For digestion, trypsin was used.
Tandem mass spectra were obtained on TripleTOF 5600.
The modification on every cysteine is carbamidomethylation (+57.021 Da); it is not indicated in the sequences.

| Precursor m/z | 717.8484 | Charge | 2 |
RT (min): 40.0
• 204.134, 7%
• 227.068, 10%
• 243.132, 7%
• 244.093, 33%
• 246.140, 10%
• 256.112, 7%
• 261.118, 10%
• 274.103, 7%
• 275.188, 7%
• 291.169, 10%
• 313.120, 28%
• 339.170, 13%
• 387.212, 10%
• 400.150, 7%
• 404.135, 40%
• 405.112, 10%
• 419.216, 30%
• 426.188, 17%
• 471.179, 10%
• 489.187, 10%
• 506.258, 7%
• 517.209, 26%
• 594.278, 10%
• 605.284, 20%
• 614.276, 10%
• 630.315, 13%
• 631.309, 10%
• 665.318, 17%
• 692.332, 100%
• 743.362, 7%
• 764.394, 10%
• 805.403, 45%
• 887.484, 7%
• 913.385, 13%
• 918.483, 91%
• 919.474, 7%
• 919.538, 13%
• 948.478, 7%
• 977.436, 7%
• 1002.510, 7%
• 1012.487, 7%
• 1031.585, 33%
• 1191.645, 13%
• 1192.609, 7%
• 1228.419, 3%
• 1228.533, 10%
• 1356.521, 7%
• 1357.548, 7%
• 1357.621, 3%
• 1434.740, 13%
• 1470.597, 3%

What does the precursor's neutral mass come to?
1433.682 Da, the result of (m/z minus 1.00728) times 2.

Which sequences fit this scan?
DQCILISGESGAGK, 0.99

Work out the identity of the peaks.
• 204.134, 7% y2
• 227.068, 10% b2-NH3
• 243.132, 7% none
• 244.093, 33% b2
• 246.140, 10% none
• 256.112, 7% none
• 261.118, 10% none
• 274.103, 7% internal-SGE
• 275.188, 7% none
• 291.169, 10% none
• 313.120, 28% none
• 339.170, 13% none
• 387.212, 10% none
• 400.150, 7% none
• 404.135, 40% none
• 405.112, 10% none
• 419.216, 30% none
• 426.188, 17% none
• 471.179, 10% none
• 489.187, 10% none
• 506.258, 7% none
• 517.209, 26% b4
• 594.278, 10% none
• 605.284, 20% y7
• 614.276, 10% none
• 630.315, 13% none
• 631.309, 10% none
• 665.318, 17% none
• 692.332, 100% y8
• 743.362, 7% b6
• 764.394, 10% none
• 805.403, 45% y9
• 887.484, 7% none
• 913.385, 13% none
• 918.483, 91% y10
• 919.474, 7% none
• 919.538, 13% none
• 948.478, 7% none
• 977.436, 7% none
• 1002.510, 7% none
• 1012.487, 7% none
• 1031.585, 33% y11
• 1191.645, 13% none
• 1192.609, 7% none
• 1228.419, 3% none
• 1228.533, 10% none
• 1356.521, 7% none
• 1357.548, 7% none
• 1357.621, 3% none
• 1434.740, 13% none
• 1470.597, 3% none

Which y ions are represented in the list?
y2, y7, y8, y9, y10 and y11.

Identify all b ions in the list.
b2, b4 and b6.

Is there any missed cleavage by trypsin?
Zero missed sites.

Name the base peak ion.
Ion: y8. m/z: 692.332. Corresponds to the last 8 residues (SGESGAGK), charge 1+.